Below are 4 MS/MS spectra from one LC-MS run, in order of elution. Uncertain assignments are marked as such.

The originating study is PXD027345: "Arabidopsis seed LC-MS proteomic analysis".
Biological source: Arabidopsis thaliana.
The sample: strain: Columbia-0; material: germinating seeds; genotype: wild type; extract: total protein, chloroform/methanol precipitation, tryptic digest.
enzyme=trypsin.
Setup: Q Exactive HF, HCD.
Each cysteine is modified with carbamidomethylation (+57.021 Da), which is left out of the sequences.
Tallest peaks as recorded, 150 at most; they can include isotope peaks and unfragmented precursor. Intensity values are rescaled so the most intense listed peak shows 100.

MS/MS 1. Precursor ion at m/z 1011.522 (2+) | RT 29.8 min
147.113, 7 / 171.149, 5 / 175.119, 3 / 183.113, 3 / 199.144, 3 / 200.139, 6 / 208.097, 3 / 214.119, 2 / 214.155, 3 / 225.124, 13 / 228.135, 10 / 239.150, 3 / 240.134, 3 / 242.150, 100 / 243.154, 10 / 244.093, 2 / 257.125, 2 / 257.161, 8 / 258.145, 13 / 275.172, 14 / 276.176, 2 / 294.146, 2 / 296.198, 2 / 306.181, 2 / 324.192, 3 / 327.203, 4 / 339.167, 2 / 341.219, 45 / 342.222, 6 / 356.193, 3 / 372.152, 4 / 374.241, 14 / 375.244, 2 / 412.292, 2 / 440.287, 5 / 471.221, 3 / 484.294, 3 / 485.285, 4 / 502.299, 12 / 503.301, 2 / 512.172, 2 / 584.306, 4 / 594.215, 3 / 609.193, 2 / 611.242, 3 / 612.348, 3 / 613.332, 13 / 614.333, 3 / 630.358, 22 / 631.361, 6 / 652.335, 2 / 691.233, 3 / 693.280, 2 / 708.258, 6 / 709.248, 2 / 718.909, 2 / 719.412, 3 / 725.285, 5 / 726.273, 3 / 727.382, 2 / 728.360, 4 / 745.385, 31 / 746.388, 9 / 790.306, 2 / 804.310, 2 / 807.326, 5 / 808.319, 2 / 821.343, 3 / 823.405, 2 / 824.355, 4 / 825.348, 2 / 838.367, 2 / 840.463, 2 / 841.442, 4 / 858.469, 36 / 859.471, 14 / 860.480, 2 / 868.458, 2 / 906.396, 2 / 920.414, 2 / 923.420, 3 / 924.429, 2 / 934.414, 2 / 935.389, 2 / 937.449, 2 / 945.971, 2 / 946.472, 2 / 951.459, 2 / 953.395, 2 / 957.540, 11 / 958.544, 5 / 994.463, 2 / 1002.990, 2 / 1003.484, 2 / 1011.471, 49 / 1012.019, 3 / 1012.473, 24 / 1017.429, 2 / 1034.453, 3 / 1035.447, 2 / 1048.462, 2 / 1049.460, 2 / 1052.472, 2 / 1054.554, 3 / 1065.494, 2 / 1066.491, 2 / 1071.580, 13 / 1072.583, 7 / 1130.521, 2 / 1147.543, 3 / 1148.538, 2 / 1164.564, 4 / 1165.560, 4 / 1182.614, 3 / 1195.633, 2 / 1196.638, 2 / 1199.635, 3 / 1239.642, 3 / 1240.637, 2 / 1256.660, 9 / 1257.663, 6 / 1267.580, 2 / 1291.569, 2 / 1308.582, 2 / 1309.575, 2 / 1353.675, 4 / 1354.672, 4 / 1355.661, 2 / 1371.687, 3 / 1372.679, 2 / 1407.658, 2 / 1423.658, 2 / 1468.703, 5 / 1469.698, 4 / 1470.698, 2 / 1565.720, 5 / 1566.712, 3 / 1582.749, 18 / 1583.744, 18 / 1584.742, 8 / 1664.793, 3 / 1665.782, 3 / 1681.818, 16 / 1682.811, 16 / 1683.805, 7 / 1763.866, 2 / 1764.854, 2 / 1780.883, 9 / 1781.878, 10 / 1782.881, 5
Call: IQVVNDN[-17.0265]GQNVLDQQVQK (prob. 65%) or IQVVN[-17.0265]DNGQNVLDQQVQK (prob. 5%) or something else (prob. 30%)
The doubt is over which residue is modified.
Peak assignments under the best match:
  147.113 y1
  171.149 int VV-CO
  199.144 int VV
  200.139 int QV-CO
  214.119 int VN
  214.155 a2
  225.124 b2-NH3
  228.135 int QV
  242.150 b2
  243.154 b2 isotope
  244.093 int DQ
  257.125 int QQ
  257.161 y2-H2O
  258.145 y2-NH3
  275.172 y2
  276.176 y2 isotope
  324.192 b3-NH3
  327.203 int QVV
  341.219 b3
  342.222 b3 isotope
  356.193 int QQV
  372.152 int DQQ
  374.241 y3
  375.244 y3 isotope
  412.292 a4
  440.287 b4
  471.221 int DQQV
  502.299 y4
  503.301 y4 isotope
  613.332 y5-NH3
  614.333 y5-NH3 isotope
  630.358 y5
  631.361 y5 isotope
  652.335 b6-NH3
  728.360 y6-NH3
  745.385 y6
  746.388 y6 isotope
  840.463 y7-H2O
  841.442 y7-NH3
  858.469 y7
  859.471 y7 isotope
  860.480 y7 2nd isotope
  945.971 y17-H2O++
  946.472 y17-H2O++ isotope
  951.459 b9
  957.540 y8
  958.544 y8 isotope
  1048.462 b10-NH3
  1049.460 b10-NH3 isotope
  1054.554 y9-NH3
  1065.494 b10
  1066.491 b10 isotope
  1071.580 y9
  1072.583 y9 isotope
  1147.543 b11-NH3
  1148.538 b11-NH3 isotope
  1164.564 b11
  1165.560 b11 isotope
  1182.614 y10-NH3
  1199.635 y10
  1239.642 y11-NH3
  1240.637 y11-NH3 isotope
  1256.660 y11
  1257.663 y11 isotope
  1353.675 y12
  1354.672 y12 isotope
  1468.703 y13
  1469.698 y13 isotope
  1470.698 y13 2nd isotope
  1565.720 y14-NH3
  1566.712 y14-NH3 isotope
  1582.749 y14
  1583.744 y14 isotope
  1584.742 y14 2nd isotope
  1664.793 y15-NH3
  1665.782 y15-NH3 isotope
  1681.818 y15
  1682.811 y15 isotope
  1683.805 y15 2nd isotope
  1763.866 y16-NH3
  1764.854 y16-NH3 isotope
  1780.883 y16
  1781.878 y16 isotope
  1782.881 y16 2nd isotope

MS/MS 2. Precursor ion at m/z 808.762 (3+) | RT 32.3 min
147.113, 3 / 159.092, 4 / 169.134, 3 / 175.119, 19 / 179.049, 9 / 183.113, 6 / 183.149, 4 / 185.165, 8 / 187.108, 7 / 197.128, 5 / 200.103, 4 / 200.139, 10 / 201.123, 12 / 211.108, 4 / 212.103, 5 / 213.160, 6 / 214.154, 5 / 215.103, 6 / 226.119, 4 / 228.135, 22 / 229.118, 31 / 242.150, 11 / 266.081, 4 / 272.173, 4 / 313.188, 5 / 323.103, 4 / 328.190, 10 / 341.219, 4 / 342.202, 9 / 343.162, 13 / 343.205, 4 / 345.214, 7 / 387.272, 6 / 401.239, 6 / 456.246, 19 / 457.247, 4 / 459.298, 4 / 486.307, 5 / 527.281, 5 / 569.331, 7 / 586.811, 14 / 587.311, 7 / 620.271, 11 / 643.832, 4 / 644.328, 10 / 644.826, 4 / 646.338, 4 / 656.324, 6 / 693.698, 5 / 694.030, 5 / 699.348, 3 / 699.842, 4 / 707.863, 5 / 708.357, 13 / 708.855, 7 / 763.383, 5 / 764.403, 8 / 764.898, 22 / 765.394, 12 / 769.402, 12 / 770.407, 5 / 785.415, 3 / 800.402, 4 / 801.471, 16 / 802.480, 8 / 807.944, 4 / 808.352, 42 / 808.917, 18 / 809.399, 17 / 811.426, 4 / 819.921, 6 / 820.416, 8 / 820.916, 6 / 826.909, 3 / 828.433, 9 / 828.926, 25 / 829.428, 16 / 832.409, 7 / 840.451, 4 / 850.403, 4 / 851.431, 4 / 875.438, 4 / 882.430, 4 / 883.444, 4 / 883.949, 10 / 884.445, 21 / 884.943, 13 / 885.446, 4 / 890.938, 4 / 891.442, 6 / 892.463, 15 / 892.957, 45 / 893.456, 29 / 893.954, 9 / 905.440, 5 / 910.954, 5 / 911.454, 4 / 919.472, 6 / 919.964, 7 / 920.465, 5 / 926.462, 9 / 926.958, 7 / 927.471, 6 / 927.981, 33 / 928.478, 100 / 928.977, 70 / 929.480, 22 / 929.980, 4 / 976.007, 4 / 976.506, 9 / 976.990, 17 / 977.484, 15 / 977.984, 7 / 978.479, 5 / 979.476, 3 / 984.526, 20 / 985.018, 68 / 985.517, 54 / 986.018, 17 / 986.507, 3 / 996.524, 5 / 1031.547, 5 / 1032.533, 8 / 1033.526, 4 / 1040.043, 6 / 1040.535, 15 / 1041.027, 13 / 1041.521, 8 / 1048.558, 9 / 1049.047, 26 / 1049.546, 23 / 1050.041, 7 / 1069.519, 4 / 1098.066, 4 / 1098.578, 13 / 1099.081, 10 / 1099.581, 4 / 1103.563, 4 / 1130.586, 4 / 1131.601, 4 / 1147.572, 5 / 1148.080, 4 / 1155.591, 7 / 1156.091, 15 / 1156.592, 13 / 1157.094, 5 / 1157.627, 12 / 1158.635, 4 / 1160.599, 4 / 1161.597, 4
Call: IDVQLAQQLQN[+0.9840]QQDSRGNIVR (prob. 65%) or IDVQLAQ[+0.9840]QLQNQQDSRGNIVR (prob. 10%) or IDVQLAQQLQ[+0.9840]NQQDSRGNIVR (prob. 10%) or IDVQLAQQ[+0.9840]LQNQQDSRGNIVR (prob. 10%)
The doubt is over which residue is modified.
Peak assignments under the best match:
  175.119 y1
  185.165 int IV-CO
  187.108 int DV-CO
  200.103 int AQ
  200.139 int VQ-CO
  201.123 a2
  211.108 b2-H2O
  213.160 int IV
  214.154 int QL-CO
  215.103 int DV
  228.135 int VQ
  229.118 b2
  242.150 int QL
  313.188 int QLA
  328.190 b3
  341.219 int VQL
  343.162 int DVQ
  387.272 y3
  401.239 y7++
  456.246 b4
  457.247 b4 isotope
  569.331 b5
  586.811 y10++
  587.311 y10++ isotope
  644.328 y11++
  644.826 y11++ isotope
  699.348 y12-H2O++
  699.842 y12-NH3++
  708.357 y12++
  708.855 y12++ isotope
  764.898 y13++
  765.394 y13++ isotope
  801.471 y7
  802.480 y7 isotope
  819.921 y14-H2O++
  820.416 y14-NH3++
  820.916 y14-NH3++ isotope
  828.926 y14++
  829.428 y14++ isotope
  883.949 y15-H2O++
  884.445 y15-NH3++
  884.943 y15-NH3++ isotope
  885.446 y15-NH3++ 2nd isotope
  892.957 y15++
  893.456 y15++ isotope
  893.954 y15++ 2nd isotope
  919.472 y16-H2O++
  919.964 y16-NH3++
  920.465 y16-NH3++ isotope
  928.478 y16++
  928.977 y16++ isotope
  929.480 y16++ 2nd isotope
  929.980 y16++ 3rd isotope
  976.007 y17-H2O++
  976.506 y17-NH3++
  985.018 y17++
  985.517 y17++ isotope
  986.018 y17++ 2nd isotope
  1040.043 y18-H2O++
  1040.535 y18-NH3++
  1049.047 y18++
  1049.546 y18++ isotope
  1050.041 y18++ 2nd isotope
  1098.578 y19++
  1099.081 y19++ isotope
  1099.581 y19++ 2nd isotope
  1147.572 y20-NH3++
  1148.080 y20-NH3++ isotope
  1155.591 y10-NH3
  1156.091 y20++
  1156.592 y20++ isotope
  1157.094 y20++ 2nd isotope

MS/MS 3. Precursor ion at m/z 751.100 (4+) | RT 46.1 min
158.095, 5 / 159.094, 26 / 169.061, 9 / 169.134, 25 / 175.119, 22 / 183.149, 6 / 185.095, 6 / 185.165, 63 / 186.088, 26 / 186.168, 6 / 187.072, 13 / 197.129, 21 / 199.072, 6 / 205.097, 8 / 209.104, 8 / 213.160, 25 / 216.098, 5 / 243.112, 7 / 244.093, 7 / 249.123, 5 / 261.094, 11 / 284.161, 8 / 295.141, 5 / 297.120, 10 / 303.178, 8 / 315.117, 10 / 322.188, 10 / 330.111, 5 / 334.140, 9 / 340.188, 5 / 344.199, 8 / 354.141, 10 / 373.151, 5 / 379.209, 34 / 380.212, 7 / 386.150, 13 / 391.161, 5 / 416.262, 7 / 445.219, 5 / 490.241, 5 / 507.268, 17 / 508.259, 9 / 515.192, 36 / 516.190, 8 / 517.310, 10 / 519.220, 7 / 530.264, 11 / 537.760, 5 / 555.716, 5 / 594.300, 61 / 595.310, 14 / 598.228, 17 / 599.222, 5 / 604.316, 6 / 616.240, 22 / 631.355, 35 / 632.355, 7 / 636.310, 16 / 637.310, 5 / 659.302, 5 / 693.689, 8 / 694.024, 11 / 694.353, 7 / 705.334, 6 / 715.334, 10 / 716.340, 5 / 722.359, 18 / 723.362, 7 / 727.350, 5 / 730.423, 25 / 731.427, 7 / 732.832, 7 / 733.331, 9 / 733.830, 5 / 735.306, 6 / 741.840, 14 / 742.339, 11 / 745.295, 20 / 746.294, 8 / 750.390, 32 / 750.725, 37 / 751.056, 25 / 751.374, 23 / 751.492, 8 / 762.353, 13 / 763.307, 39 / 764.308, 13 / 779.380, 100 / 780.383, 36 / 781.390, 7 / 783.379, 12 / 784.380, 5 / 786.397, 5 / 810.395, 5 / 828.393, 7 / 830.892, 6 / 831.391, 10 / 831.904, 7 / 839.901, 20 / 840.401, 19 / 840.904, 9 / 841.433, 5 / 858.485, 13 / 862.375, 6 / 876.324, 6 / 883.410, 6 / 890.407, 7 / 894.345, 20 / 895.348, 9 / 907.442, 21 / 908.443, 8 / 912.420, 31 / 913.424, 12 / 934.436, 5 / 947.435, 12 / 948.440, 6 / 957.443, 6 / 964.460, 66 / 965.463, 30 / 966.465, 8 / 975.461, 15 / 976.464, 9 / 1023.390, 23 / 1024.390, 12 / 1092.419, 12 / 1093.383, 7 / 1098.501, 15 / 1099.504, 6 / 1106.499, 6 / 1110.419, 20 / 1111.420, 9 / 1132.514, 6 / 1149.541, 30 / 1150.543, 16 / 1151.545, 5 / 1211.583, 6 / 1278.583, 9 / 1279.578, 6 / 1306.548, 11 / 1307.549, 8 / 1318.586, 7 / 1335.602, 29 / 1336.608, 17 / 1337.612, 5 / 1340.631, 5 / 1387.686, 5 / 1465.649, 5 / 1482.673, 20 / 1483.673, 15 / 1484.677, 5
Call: VIPGCAETFMESPVFGEGQGQGQSQGFR at M+1 (prob. 99%)
Molecular formula: C129H194N36O43S2
Protein's organism: Arabidopsis thaliana
Peak assignments:
  158.095 y1-NH3
  169.061 int GE-H2O
  169.134 int PV-CO
  175.119 y1
  185.165 a2
  186.088 int GQ
  186.168 a2 isotope
  187.072 int GE
  197.129 int PV
  205.097 int FG
  213.160 b2
  216.098 int QS
  244.093 int GEG
  249.123 int TF
  284.161 int SPV
  322.188 y2
  334.140 int FGE
  344.199 int PVF
  379.209 y3
  380.212 y3 isotope
  386.150 int PGCA
  391.161 int FGEG
  445.219 y8-H2O++
  490.241 y4-NH3
  507.268 y4
  515.192 int PGCAE
  516.190 int PGCAE isotope
  530.264 int PVFGE
  537.760 y10-H2O++
  594.300 y5
  616.240 int PGCAET
  659.302 y13-H2O++
  705.334 y6-NH3
  722.359 y6
  723.362 y6 isotope
  727.350 b7
  732.832 y14-H2O++
  733.331 y14-NH3++
  733.830 y14-NH3++ isotope
  741.840 y14++
  742.339 y14++ isotope
  762.353 y7-NH3
  779.380 y7
  780.383 y7 isotope
  781.390 y7 2nd isotope
  828.393 b8
  830.892 y16-H2O++
  831.391 y16-NH3++
  839.901 y16++
  840.401 y16++ isotope
  840.904 y16++ 2nd isotope
  883.410 y17++
  890.407 y8-NH3
  907.442 y8
  908.443 y8 isotope
  947.435 y9-NH3
  948.440 y9-NH3 isotope
  957.443 b9-H2O
  964.460 y9
  965.463 y9 isotope
  966.465 y9 2nd isotope
  975.461 b9
  976.464 b9 isotope
  1106.499 b10
  1132.514 y11-NH3
  1149.541 y11
  1150.543 y11 isotope
  1151.545 y11 2nd isotope
  1278.583 y12
  1279.578 y12 isotope
  1318.586 y13-NH3
  1335.602 y13
  1336.608 y13 isotope
  1337.612 y13 2nd isotope
  1465.649 y14-NH3
  1482.673 y14
  1483.673 y14 isotope
  1484.677 y14 2nd isotope

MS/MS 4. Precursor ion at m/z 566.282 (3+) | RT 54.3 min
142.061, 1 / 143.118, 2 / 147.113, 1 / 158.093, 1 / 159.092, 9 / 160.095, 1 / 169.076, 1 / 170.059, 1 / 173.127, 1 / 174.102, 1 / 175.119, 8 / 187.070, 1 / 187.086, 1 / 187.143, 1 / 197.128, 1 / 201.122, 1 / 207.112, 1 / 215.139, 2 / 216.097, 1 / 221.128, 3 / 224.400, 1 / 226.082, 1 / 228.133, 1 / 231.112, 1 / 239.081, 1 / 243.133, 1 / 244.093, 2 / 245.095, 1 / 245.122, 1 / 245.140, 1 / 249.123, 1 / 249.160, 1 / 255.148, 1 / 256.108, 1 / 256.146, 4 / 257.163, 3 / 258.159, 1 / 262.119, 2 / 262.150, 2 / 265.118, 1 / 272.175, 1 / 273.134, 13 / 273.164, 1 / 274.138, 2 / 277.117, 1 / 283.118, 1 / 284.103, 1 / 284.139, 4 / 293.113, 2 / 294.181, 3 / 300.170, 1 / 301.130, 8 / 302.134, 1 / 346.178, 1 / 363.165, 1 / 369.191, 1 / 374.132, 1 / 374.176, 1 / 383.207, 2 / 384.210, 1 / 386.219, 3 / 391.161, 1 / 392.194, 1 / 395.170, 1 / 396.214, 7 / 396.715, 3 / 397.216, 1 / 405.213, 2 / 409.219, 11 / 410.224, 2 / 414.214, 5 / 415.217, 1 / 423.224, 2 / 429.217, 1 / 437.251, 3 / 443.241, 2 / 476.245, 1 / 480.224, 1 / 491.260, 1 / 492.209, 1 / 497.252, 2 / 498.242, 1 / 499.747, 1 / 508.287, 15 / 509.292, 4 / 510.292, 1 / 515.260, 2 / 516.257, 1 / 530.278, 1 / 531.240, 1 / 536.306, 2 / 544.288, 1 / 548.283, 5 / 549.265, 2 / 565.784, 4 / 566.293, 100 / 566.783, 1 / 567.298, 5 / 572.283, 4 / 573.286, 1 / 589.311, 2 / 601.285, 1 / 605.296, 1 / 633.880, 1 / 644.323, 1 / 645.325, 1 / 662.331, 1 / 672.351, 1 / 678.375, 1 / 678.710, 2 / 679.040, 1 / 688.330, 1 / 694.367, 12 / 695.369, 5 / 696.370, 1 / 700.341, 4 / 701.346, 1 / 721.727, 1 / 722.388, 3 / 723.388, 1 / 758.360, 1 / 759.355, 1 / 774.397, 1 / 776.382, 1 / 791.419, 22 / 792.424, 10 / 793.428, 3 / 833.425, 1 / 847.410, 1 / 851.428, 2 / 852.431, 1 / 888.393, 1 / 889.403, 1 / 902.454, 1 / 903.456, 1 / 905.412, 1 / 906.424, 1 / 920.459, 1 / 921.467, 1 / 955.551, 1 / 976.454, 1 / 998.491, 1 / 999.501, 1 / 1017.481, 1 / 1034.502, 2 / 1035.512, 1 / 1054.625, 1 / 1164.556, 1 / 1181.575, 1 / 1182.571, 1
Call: NWITFNEPWVFSR at M+1 (prob. 99%)
Molecular formula: C82H110N20O20
Peak assignments:
  158.093 y1-NH3
  159.092 immonium W
  160.095 immonium W isotope
  175.119 y1
  187.143 int IT-CO
  197.128 int IT-H2O
  215.139 int IT
  216.097 int NE-CO
  221.128 int TF-CO
  226.082 int NE-H2O
  231.112 int TF-H2O
  244.093 int NE
  245.095 int NE isotope
  245.122 y2-NH3
  249.123 int TF
  256.146 int PW-CO
  262.119 int FN
  262.150 y2
  272.175 int WI-CO
  273.134 a2
  274.138 a2 isotope
  283.118 b2-H2O
  284.103 b2-NH3
  284.139 int PW
  300.170 int WI
  301.130 b2
  302.134 b2 isotope
  363.165 int TFN
  383.207 int PWV
  384.210 int PWV isotope
  386.219 a3
  391.161 int FNE
  392.194 y3-NH3
  396.214 y6++
  396.715 y6++ isotope
  397.216 y6++ 2nd isotope
  409.219 y3
  410.224 y3 isotope
  414.214 b3
  415.217 b3 isotope
  491.260 y4-NH3
  492.209 int TFNE
  497.252 b4-H2O
  508.287 y4
  509.292 y4 isotope
  510.292 y4 2nd isotope
  515.260 b4
  530.278 int PWVF
  548.283 int WITF
  644.323 b5-H2O
  645.325 b5-H2O isotope
  662.331 b5
  694.367 y5
  695.369 y5 isotope
  696.370 y5 2nd isotope
  758.360 b6-H2O
  774.397 y6-NH3
  791.419 y6
  792.424 y6 isotope
  793.428 y6 2nd isotope
  888.393 b7-NH3
  889.403 b7-NH3 isotope
  902.454 y7-H2O
  903.456 y7-H2O isotope
  905.412 b7
  906.424 b7 isotope
  920.459 y7
  921.467 y7 isotope
  1017.481 y8-NH3
  1034.502 y8
  1035.512 y8 isotope
  1164.556 y9-NH3
  1181.575 y9
  1182.571 y9 isotope